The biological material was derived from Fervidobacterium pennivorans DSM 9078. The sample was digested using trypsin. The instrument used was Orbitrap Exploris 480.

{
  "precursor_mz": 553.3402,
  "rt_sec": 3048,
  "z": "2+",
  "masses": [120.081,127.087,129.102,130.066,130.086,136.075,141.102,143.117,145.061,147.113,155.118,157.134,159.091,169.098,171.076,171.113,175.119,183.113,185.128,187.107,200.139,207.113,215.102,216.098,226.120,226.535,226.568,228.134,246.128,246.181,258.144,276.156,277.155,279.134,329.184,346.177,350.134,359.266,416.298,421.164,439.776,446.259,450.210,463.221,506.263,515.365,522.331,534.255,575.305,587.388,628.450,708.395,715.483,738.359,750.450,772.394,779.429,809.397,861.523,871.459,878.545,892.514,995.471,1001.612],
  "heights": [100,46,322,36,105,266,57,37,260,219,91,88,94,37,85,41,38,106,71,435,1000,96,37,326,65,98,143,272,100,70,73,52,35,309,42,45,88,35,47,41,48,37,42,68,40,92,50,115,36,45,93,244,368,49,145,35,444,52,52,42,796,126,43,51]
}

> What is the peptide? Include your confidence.
NIYSLVIRK [almost certain]

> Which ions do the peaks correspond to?
147.113 (y1), 416.298 (y3), 515.365 (y4), 628.450 (y5), 715.483 (y6), 878.545 (y7), 439.776 (y7²⁺), 228.134 (b2), 129.102 (y1-H2O), 130.086 (y1-NH3), 861.523 (y7-NH3), 200.139 (a2), 136.075 (imm(Y))

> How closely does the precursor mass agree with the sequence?
+0.3 ppm, based on a calculated m/z of 553.3400.

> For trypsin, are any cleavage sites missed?
Missed sites: 1, after R8.

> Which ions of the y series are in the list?
y1, y3, y4, y5, y6 and y7.

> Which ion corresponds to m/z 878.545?
m/z 878.545 is assigned as y7, that is, the last 7 residues (YSLVIRK), charge 1+.